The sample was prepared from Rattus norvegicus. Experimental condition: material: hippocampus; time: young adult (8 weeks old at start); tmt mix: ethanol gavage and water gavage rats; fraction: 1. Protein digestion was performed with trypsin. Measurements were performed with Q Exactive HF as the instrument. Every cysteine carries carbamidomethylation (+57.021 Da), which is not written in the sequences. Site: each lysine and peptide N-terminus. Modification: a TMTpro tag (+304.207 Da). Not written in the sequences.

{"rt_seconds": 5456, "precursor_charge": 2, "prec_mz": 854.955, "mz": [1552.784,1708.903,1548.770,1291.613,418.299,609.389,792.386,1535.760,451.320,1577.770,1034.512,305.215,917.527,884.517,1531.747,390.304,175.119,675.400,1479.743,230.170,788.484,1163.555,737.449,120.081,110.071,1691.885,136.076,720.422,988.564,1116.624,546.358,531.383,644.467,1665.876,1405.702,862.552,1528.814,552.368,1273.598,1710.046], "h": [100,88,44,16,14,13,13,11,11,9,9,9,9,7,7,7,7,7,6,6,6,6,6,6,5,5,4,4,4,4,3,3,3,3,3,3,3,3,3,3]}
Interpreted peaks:
175.119: y1 +R
792.386: y7
1034.512: y9 +LE
1163.555: y10 +E
1291.613: y11 +Q
418.299: b1 +I
546.358: b2 +Q
675.400: b3 +E
788.484: b4 +L
917.527: b5 +E
988.564: b6 +A
1116.624: b7 +Q
1273.598: y11-H2O
390.304: a1
1708.903: prec
305.215: intact tag
Peptide: IQELEAQMGVMR (confidence 0.99)
Mods: only the fixed ones; Chemical formula: C66[13C]7H126N18[15N]2O22S2; Calculated monoisotopic mass: 1707.8973 Da; Matched intensity: 43%; Bonds covered: 8 of 11; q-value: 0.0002; Protein match: Myosin phosphatase Rho interacting protein (Mprip, A0A0G2JUR5); Location: 2073-2084